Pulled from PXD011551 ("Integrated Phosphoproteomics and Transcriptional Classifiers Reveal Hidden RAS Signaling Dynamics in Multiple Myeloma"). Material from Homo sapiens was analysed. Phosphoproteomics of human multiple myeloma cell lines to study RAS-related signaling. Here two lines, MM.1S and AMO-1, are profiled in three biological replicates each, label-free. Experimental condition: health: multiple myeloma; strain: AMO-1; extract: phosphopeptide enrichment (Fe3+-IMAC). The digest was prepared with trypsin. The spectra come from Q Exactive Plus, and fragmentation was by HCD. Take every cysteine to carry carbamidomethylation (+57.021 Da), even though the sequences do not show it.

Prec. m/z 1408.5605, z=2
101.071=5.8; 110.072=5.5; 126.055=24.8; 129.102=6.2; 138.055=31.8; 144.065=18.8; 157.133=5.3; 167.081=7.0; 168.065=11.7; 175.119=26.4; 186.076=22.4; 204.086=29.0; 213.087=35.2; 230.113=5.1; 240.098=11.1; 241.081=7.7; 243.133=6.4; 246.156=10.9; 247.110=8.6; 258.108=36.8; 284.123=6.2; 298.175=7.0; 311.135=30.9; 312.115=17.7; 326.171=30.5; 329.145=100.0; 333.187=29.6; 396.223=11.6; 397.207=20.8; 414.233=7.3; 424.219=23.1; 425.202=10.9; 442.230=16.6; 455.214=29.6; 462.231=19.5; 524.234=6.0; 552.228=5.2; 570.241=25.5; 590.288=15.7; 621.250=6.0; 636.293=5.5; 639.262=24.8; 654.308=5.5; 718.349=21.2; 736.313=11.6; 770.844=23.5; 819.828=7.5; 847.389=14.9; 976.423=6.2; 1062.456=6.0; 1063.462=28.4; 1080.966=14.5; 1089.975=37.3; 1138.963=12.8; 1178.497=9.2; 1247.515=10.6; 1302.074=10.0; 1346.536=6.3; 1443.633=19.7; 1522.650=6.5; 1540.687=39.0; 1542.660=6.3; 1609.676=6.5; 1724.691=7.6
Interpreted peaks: 175.119 y1 +R, 246.156 y2 +A, 333.187 y3 +S, 462.231 y4 +E, 590.288 y5 +Q, 718.349 y6 +Q, 847.389 y7 +E, 976.423 y8 +E, 1063.462 y9 +S, 1178.497 y10 +D, 819.828 y14++, 258.108 b2 +QE, 329.145 b3 +A, 442.230 b4 +I, 654.308 b6 +PD, 1247.515 y11-H3PO4, 1443.633 y13-H3PO4, 770.844 y14-H3PO4++, 1138.963 y20-H3PO4++, 240.098 b2-H2O, 241.081 b2-NH3, 311.135 b3-H2O, 312.115 b3-NH3, 424.219 b4-H2O, 425.202 b4-NH3, 636.293 b6-H2O, 101.071 a1, 230.113 a2, 414.233 a4, 213.087 int(PD), 243.133 int(LE), 326.171 int(IPD), 397.207 int(AIPD), 455.214 int(PDLE), 570.241 int(PDLED)
Hits:
  QEAIPDLEDS(+79.97)PPVS(+79.97)DSEEQQESAR, probability 0.99
Modified residues: phosphorylation on S10 and phosphorylation on S14
Formula: C108H172N30O54P2
Calculated mass: 2815.1110 Da
Precursor mass error: -1.6 ppm
Explained intensity: 64%
Backbone bonds with an ion: 15 of 23
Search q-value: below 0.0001
Protein match: Death-inducer obliterator 1 (DIDO1, Q9BTC0)
Location: 796-819
Observed mass: 2815.106 Da
Order not fixed by the main ion series: Q1-E2, P5-D6, L7-S10, P11-S14